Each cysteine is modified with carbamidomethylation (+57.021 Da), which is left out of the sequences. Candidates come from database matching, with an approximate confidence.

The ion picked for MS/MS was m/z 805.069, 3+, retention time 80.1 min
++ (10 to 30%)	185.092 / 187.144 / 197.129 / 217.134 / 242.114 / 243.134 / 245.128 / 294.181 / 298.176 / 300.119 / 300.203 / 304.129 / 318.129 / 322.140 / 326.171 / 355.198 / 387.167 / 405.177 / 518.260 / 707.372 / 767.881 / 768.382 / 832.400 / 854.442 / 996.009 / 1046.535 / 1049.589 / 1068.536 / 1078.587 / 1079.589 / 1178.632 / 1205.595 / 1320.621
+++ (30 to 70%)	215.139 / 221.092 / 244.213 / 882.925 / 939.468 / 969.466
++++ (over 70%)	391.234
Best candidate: YGTTIITETIDHVDFSTQPFK 99%
PTMs: none | Chemical formula: C110H165N25O36 | Bonds covered: 15 of 20 | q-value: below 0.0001 | From protein: Thioredoxin reductase (EHI_155440, C4LW95) | Position in protein: 79-99 | Protein's organism: Entamoeba histolytica | Precursor neutral mass: 2412.185 Da | Residues the ladder does not order: Y1-G2, T9-I10, S16-Q18, F20-K21
Interpreted peaks: 187.14 int TI-CO | 197.13 int TI-H2O | 215.14 int TI | 217.13 int PF-CO | 221.09 b2 | 245.13 int PF | 294.18 y2 | 304.13 b3-H2O | 322.14 b3 | 391.23 y3 | 405.18 b4-H2O | 518.26 b5-H2O | 707.37 y6 | 767.88 y13++ | 768.38 y13++ iso1 | 832.40 y14++ | 854.44 y7 | 882.93 y15++ | 939.47 y16++ | 969.47 y8 | 996.01 y17++ | 1046.54 y18++ | 1068.54 y9 | 1205.60 y10 | 1320.62 y11

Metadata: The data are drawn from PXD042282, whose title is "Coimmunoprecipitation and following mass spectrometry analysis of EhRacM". Source organism: Entamoeba histolytica HM-1:IMSS. DSP crosslinking, anti-HA agarose immunoprecipitation, HA-peptide elution; SP3 cleanup, reduction/alkylation, on-bead trypsin digestion; nanoLC C18 reverse-phase, Orbitrap Fusion Lumos DDA with HCD; Mascot/Scaffold search. Sample details: strain: HM-1:IMSS; material: trophozoites; genotype: empty vector (pEhEx-HA mock); treatment: DSP crosslinking; medium: BIS medium; extract: anti-HA co-immunoprecipitation eluate. Protein digestion was performed with trypsin. These spectra were measured on Orbitrap Fusion Lumos.